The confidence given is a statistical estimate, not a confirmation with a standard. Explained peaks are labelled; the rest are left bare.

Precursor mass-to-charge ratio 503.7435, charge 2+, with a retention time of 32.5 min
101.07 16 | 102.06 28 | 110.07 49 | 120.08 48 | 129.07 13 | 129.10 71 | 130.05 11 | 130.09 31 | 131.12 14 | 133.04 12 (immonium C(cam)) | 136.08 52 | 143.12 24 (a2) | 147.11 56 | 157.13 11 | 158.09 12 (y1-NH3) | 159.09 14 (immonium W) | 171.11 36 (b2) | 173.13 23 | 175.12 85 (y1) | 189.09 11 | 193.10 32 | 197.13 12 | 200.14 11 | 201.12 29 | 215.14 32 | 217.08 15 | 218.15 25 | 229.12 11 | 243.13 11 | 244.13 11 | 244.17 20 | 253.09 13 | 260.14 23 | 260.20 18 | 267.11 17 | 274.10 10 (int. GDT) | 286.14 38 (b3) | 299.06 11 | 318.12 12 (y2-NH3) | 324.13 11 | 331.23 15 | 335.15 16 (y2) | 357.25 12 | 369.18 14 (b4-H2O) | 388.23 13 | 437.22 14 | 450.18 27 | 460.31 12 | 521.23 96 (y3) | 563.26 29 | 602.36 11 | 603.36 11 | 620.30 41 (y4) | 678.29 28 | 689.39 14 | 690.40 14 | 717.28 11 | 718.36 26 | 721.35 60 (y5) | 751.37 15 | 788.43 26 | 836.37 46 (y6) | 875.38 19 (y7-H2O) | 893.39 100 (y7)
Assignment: LGDTVWC[Carbamidomethyl]R, probability 0.99
Calculated monoisotopic mass: 1005.4702 Da | Error: +2.2 ppm | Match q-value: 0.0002 | From protein: von Willebrand factor D and EGF domain-containing protein-like (LOC116305156, A0A6P8IUZ9) | Precursor neutral mass: 1005.472 Da | Stretches of unproven order: none
Another precursor seems to contribute: AIHDPANVSTLVNR, charge 3, m/z 502.94; its peaks: 388.23 -> y3, 437.22 -> b4, 602.36 -> y5, 689.39 -> y6

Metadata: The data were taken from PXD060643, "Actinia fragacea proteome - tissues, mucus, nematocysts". Sample from Actinia fragacea. Conditions of this sample: extract: SDT buffer protein extract, trypsin digest. Digestion protease: trypsin. Which instrument and fragmentation? Q Exactive HF and HCD.